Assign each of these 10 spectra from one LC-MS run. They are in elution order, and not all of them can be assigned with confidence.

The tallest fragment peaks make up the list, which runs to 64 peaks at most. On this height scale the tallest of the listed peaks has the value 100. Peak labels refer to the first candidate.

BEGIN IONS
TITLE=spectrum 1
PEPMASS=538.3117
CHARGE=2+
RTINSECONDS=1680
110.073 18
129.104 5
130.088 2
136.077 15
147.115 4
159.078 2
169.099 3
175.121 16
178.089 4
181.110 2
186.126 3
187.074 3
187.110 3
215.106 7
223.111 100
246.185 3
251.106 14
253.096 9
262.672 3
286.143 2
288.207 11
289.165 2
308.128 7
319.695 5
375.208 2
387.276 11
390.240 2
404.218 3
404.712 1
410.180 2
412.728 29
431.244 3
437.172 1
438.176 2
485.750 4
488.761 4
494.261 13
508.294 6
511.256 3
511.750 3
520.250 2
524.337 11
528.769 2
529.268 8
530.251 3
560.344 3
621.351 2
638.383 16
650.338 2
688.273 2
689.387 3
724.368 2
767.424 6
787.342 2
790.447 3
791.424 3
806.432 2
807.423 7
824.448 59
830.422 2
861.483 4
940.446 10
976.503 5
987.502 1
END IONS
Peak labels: nothing assigned
Candidates, best first: unidentified
Neutral mass: 1074.609 Da

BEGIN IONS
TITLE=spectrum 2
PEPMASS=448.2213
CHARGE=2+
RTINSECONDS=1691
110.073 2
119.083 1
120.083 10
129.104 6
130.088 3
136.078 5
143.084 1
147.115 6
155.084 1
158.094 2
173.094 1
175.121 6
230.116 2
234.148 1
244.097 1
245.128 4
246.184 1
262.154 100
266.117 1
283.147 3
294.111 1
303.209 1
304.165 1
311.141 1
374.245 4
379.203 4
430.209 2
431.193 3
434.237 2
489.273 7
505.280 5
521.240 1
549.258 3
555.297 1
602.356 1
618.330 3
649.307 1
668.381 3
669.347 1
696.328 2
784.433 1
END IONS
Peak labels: nothing assigned
Candidates, best first: not identified
Neutral mass: 894.428 Da

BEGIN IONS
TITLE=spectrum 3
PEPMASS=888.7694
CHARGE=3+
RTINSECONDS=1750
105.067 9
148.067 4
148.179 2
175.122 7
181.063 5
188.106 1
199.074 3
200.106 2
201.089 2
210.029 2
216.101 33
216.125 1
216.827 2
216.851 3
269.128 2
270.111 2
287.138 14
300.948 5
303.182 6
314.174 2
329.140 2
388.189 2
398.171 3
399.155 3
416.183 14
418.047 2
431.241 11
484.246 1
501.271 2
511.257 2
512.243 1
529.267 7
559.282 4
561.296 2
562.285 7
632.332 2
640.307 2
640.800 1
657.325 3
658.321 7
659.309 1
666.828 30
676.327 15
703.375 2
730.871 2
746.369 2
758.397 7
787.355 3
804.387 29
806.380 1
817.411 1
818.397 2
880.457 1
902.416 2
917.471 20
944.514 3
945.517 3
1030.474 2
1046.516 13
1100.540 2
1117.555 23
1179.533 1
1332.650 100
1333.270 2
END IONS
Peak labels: nothing assigned
Candidates, best first: no peptide assigned
Neutral mass: 2663.286 Da

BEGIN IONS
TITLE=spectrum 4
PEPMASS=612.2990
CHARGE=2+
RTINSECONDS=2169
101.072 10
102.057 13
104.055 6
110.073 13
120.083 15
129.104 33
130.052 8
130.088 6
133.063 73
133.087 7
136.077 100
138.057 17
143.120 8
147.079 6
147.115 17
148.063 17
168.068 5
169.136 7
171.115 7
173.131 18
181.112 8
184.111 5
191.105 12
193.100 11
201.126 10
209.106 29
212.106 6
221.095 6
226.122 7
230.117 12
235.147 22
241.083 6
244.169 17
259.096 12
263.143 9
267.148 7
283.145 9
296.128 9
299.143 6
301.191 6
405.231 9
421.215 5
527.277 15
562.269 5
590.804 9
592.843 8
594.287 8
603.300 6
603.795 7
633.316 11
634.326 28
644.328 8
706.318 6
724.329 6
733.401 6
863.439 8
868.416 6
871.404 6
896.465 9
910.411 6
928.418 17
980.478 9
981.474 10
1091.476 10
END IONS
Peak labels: nothing assigned
Candidates, best first: none found
Neutral mass: 1222.583 Da

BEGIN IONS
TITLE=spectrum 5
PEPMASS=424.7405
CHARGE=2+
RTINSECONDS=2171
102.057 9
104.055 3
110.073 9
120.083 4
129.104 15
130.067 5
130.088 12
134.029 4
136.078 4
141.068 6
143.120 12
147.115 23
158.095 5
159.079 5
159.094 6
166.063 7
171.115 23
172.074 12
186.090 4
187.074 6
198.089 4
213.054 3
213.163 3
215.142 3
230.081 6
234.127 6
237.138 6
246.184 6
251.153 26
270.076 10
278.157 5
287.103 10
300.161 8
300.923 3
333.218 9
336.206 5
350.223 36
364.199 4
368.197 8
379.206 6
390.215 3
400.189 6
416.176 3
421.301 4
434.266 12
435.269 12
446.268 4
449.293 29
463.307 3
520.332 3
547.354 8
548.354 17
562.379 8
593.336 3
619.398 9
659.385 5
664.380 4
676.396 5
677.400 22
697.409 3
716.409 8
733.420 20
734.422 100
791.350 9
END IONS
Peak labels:
m/z 102.057: E immonium
m/z 120.083: F immonium
m/z 158.095: y1-NH3
m/z 172.074: b2
m/z 435.269: y3
m/z 548.354: y4
m/z 659.385: y5-H2O
m/z 677.400: y5
m/z 716.409: y6-H2O
m/z 734.422: y6
Candidates, best first: {"NGEIFLR": 0.55}
Neutral mass: 847.466 Da

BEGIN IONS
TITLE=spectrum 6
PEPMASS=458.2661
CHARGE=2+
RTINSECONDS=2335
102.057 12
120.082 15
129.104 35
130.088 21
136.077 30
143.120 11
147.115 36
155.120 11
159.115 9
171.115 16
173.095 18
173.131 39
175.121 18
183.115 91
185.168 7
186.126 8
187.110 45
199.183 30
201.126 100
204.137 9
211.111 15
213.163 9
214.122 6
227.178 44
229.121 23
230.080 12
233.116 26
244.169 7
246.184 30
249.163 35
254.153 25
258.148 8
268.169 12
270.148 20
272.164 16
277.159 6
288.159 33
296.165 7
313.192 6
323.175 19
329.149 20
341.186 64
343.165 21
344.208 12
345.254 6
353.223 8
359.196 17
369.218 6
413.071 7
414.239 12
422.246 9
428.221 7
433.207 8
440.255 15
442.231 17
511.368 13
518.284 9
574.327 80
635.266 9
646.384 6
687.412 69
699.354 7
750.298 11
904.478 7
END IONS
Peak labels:
m/z 102.057: a1
m/z 129.104: y1-H2O
m/z 130.088: y1-NH3
m/z 147.115: y1
m/z 201.126: a2
m/z 211.111: b2-H2O
m/z 229.121: b2
m/z 246.184: y2
m/z 313.192: internal NVV
m/z 329.149: internal DNV
m/z 343.165: internal LDN
m/z 344.208: y6^2
m/z 345.254: y3
m/z 428.221: internal DNVV
m/z 574.327: y5
m/z 687.412: y6
Candidates, best first: {"EVLDNVVK": 0.80}
Neutral mass: 914.518 Da

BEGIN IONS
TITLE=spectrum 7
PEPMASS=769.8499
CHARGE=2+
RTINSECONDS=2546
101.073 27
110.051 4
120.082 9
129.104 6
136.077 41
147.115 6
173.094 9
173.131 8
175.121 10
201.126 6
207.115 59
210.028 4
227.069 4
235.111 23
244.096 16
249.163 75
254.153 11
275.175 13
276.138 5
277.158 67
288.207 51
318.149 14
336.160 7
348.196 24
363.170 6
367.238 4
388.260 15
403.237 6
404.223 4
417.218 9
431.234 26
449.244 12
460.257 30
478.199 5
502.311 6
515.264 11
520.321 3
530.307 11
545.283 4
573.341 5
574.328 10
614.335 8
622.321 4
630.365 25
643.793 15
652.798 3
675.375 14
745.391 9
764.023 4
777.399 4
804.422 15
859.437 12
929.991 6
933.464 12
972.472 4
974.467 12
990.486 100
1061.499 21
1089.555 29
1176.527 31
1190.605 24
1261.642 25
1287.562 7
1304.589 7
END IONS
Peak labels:
m/z 101.073: Q immonium
m/z 120.082: F immonium
m/z 175.121: y1
m/z 207.115: a2
m/z 235.111: b2
m/z 288.207: y2
m/z 363.170: b3
m/z 403.237: y3
m/z 460.257: y4
m/z 478.199: b4
m/z 573.341: y5
m/z 630.365: y6
m/z 643.793: y12-H2O^2
m/z 652.798: y12^2
m/z 745.391: y7
m/z 859.437: y8
m/z 974.467: y9
m/z 1061.499: y10
m/z 1176.527: y11
m/z 1287.562: y12-NH3
m/z 1304.589: y12
Candidates, best first: {"SFQDSDNDGIGDLR": 0.99}
Bonds covered: 12 of 13
Neutral mass: 1537.685 Da
Order not fixed by the main ion series: S1-F2
Probable second peptide in the scan: LYATVGEETGELGAK, 2+, precursor 769.40. Ions: y1 147.115, y3 275.175, b2 277.158, b3 348.196, y4 388.260, b4 449.244, y6 574.328, y7 675.375, y8 804.422, y9 933.464, y10 990.486, y11 1089.555, y12 1190.605, y13 1261.642

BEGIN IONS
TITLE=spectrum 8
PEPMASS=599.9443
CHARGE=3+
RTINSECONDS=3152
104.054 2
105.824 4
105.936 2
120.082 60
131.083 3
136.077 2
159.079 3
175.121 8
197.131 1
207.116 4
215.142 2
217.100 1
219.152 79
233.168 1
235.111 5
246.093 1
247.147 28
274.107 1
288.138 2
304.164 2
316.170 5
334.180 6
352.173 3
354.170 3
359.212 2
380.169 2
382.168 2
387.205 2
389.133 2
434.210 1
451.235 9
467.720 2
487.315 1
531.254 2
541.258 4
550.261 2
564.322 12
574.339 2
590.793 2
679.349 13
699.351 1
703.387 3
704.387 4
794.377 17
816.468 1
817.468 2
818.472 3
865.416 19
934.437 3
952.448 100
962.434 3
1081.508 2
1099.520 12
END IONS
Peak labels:
m/z 104.054: M immonium
m/z 120.082: F immonium
m/z 246.093: b2
m/z 699.351: y6
Candidates, best first: {"MNFIAMDFETANHEK": 0.35}
Neutral mass: 1796.811 Da

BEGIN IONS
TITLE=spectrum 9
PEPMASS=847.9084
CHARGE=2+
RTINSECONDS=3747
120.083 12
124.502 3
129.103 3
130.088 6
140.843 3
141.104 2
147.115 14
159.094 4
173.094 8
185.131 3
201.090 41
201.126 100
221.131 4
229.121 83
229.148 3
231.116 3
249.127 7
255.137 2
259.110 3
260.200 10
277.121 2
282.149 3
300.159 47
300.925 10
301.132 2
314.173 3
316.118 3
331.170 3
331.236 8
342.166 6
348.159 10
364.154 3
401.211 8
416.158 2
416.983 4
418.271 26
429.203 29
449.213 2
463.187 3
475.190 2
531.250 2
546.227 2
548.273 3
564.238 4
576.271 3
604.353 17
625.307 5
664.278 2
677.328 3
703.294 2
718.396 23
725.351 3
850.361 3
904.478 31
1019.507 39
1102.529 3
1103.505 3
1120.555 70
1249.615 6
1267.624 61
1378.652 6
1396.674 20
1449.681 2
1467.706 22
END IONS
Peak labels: nothing assigned
Candidates, best first: not identified
Neutral mass: 1693.802 Da

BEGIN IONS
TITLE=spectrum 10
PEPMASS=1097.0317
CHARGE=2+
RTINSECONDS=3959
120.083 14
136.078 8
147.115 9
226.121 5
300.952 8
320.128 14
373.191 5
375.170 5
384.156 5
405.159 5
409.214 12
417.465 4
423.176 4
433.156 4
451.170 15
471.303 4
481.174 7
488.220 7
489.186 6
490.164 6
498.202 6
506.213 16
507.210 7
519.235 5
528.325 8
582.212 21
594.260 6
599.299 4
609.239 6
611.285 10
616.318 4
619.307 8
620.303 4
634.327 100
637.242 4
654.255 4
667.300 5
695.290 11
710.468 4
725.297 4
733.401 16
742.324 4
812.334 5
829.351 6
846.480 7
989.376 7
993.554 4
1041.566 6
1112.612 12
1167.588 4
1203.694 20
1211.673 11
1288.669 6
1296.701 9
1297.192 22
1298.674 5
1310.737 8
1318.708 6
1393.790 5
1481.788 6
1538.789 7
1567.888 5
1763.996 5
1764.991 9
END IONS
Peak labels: nothing assigned
Candidates, best first: no reliable match
Neutral mass: 2192.049 Da

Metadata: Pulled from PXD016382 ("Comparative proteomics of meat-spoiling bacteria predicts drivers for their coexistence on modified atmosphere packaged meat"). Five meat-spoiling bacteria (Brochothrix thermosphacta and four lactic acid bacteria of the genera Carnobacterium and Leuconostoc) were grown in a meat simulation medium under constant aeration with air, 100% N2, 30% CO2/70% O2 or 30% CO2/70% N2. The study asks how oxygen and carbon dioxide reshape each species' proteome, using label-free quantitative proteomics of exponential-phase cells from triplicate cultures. Experimental condition: material: bacterial cells; medium: meat simulation medium; time: exponential growth phase. Digestion protease: trypsin. Measured on Q Exactive HF-X (HCD).